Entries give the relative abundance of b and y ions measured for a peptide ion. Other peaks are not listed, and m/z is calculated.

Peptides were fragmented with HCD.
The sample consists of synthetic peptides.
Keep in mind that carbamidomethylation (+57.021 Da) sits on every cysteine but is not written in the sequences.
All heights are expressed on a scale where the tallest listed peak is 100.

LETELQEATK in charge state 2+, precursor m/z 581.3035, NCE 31
147.113 = 19 "y1"
243.134 = 83 "b2"
248.160 = 13 "y2"
319.198 = 18 "y3"
344.182 = 12 "b3"
345.195 = 4 "y6(2+)"
409.716 = 1 "y7(2+)"
448.240 = 23 "y4"
460.240 = 3 "y8(2+)"
473.224 = 4 "b4"
576.299 = 29 "y5"
586.308 = 1 "b5"
689.383 = 44 "y6"
818.425 = 24 "y7"
843.409 = 1 "b7"
919.473 = 100 "y8"
1015.494 = 1 "b9"
1048.516 = 22 "y9"

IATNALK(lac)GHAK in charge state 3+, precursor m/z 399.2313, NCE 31
147.113 = 27 "y1"
185.128 = 53 "b2"
218.150 = 25 "y2"
286.176 = 7 "b3"
306.677 = 7 "y5(2+)"
355.209 = 29 "y3"
363.219 = 15 "y6(2+)"
398.737 = 20 "y7(2+)"
412.230 = 83 "y4"
455.759 = 27 "y8(2+)"
471.256 = 10 "b5"
506.283 = 39 "y9(2+)"
525.291 = 5 "b10(2+)"
541.801 = 30 "y10(2+)"
584.340 = 3 "b6"
612.346 = 100 "y5"
725.430 = 58 "y6"
796.468 = 52 "y7"
910.510 = 23 "y8"
1011.558 = 1 "y9"

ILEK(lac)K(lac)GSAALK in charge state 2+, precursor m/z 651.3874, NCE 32
147.113 = 75 "y1"
227.175 = 100 "b2"
260.197 = 26 "y2"
331.234 = 8 "y3"
356.218 = 15 "b3"
373.724 = 5 "y7(2+)"
402.271 = 6 "y4"
407.239 = 1 "b6(2+)"
473.782 = 23 "y8(2+)"
489.303 = 12 "y5"
538.303 = 24 "y9(2+)"
546.325 = 88 "y6"
556.334 = 7 "b4"
594.845 = 17 "y10(2+)"
746.441 = 63 "y7"
756.450 = 2 "b5"
900.504 = 3 "b7"
946.557 = 47 "y8"
971.541 = 5 "b8"
1042.578 = 4 "b9"
1075.599 = 86 "y9"
1188.683 = 9 "y10"